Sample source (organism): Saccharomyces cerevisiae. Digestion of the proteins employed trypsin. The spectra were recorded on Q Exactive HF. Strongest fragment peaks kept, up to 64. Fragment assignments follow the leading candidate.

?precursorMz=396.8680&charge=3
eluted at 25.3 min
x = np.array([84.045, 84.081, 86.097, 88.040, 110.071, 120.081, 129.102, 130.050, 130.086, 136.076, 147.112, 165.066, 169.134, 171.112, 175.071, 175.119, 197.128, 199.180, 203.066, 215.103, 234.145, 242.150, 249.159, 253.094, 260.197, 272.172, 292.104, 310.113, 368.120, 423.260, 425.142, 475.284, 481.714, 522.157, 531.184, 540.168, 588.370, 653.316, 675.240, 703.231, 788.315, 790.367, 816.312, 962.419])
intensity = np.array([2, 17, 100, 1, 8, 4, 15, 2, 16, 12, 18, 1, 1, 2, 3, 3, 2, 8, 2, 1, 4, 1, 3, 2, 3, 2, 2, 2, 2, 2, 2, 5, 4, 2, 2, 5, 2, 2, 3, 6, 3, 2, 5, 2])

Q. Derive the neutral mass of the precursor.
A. It is 1187.582 Da, since (m/z − 1.00728) × 3 gives that value.

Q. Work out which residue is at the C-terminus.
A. It is lysine (K).

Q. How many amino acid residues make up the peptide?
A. Number of residues: 10.

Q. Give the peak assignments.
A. 84.081 imm K-NH3, 86.097 imm L/I, 88.040 imm D, 110.071 imm H, 129.102 y1-H2O, 130.086 y1-NH3, 136.076 imm Y, 147.112 y1, 171.112 internal-IG, 199.180 a2, 253.094 internal-DH, 260.197 y2, 310.113 internal-GDH, 368.120 internal-DHD, 423.260 y3, 425.142 internal-GDHD, 481.714 y8^2, 531.184 internal-HDDY, 653.316 y5, 790.367 y6, 962.419 y8

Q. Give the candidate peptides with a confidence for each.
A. IIGDHDDYIK [high]

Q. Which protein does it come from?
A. DUB-associated factor 1 (DUF1, Q99247), residues 126 to 135.

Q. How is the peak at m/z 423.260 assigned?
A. m/z 423.260 is due to y3, that is, the last 3 residues (YIK), charge 1+.